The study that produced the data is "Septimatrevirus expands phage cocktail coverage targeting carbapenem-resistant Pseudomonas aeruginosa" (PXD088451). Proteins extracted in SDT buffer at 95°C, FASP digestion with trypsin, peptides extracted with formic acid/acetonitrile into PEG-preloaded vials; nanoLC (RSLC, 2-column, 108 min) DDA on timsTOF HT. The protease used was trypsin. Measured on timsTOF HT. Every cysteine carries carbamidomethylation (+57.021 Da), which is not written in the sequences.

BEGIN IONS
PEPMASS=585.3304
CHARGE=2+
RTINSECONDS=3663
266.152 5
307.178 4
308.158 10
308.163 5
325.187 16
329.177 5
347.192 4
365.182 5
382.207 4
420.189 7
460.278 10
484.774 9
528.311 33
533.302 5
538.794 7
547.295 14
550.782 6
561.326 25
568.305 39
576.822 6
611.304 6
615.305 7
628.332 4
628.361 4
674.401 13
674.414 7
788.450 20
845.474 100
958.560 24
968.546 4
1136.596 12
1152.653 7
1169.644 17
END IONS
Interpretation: NPLGNLTLEAK
Match probability: 0.99
Modifications: none
Molecular formula: C51H88N14O17
Mass error: +0.9 ppm
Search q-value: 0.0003
Observed mass: 1168.646 Da
What each peak is: {"y3": 347.192, "y4": 460.278, "y5": 561.326, "y6": 674.414, "y7": 788.450, "y8": 845.474, "y9": 958.560, "y10++": 528.311, "b3": 325.187, "b4": 382.207, "y3-H2O": 329.177, "b3-H2O": 307.178, "b3-NH3": 308.158, "b4-NH3": 365.182, "precursor-NH3++": 576.822}